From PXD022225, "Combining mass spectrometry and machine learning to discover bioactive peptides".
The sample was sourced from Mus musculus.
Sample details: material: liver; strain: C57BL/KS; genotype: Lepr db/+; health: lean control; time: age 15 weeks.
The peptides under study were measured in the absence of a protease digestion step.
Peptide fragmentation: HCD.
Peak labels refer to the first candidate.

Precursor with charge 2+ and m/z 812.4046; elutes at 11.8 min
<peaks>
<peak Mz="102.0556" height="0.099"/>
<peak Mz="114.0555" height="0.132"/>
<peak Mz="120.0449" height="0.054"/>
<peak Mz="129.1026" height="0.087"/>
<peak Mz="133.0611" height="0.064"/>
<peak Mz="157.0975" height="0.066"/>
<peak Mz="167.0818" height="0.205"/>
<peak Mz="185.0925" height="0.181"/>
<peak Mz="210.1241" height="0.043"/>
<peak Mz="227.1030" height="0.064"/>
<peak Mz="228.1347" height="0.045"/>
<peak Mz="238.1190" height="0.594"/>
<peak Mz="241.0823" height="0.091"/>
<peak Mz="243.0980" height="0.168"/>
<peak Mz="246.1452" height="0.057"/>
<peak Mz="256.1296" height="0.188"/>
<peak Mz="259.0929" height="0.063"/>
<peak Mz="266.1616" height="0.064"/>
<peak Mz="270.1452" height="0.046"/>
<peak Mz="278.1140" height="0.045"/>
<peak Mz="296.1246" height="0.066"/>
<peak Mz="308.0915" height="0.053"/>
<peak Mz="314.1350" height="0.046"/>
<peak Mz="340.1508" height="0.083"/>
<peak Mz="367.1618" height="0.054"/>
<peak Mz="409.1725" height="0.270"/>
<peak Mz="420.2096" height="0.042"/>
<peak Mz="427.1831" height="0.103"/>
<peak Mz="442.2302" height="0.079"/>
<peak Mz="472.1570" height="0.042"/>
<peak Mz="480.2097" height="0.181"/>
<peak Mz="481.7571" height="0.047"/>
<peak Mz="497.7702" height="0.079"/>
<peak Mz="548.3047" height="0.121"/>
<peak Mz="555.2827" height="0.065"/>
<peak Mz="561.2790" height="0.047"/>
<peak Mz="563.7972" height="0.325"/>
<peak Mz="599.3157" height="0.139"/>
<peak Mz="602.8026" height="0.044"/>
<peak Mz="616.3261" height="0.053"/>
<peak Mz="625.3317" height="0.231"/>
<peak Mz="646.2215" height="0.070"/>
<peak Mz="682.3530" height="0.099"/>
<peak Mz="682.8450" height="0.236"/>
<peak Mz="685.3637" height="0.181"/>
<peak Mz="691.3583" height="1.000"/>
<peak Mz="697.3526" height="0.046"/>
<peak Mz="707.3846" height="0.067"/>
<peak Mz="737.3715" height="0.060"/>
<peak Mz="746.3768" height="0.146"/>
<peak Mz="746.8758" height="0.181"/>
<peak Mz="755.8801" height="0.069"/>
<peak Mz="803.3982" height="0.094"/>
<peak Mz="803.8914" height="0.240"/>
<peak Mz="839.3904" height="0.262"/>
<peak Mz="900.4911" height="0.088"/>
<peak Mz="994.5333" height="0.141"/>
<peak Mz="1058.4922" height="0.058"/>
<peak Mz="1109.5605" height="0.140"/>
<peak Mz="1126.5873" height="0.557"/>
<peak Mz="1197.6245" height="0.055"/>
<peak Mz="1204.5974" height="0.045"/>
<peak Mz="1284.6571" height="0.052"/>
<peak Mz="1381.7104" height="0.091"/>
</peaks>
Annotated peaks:
ion	m/z
y1+ +N	133.0611
y2+ +L	246.1452
y4+ +SS	420.2096
y5+ +K	548.3047
y6+ +H	685.3637
y8+ +SK	900.4911
y10+ +PE	1126.5873
y10++	563.7972
y11+ +A	1197.6245
y11++	599.3157
y12+ +S	1284.6571
y13+ +P	1381.7104
y13++	691.3583
y14++ +E	755.8801
b1+ +[Acetyl]-A	114.0555
b2+ +E	243.0980
b3+ +P	340.1508
b4+ +S	427.1831
b11+	1204.5974
b11++	602.8026
b14++ +SSL	746.3768
y2-H2O+	228.1347
y10-NH3+	1109.5605
y10-NH3++	555.2827
y13-H2O++	682.3530
y13-NH3++	682.8450
y14-H2O++	746.8758
b4-H2O+	409.1725
b5-H2O+	480.2097
b10-H2O+	1058.4922
b14-H2O++	737.3715
p-H2O++	803.3982
p-NH3++	803.8914
internal PS-CO	157.0975
internal PS-H2O	167.0818
internal PS	185.0925
internal EP	227.1030
internal PSA-H2O	238.1190
internal PSA	256.1296
internal KH	266.1616
internal EPS-H2O	296.1246
internal EPS	314.1350
internal PESK	442.2302
internal PESKHK	707.3846
immonium E	102.0556
First choice: [Acetyl]-AEPSAPESKHKSSLN, 99%
Mods: acetylation on the N-terminus
Elemental formula: C68H110N20O26
Theoretical neutral mass: 1622.7900 Da
Matched intensity: 82%
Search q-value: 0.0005
From protein: Dolichyl-diphosphooligosaccharide--protein glycosyltransferase subunit STT3B (Stt3b, Q3TDQ1)
Residues: 2-16
Organism: Mus musculus
Observed mass: 1622.795 Da
Order taken from the database: P6-E7, S8-K9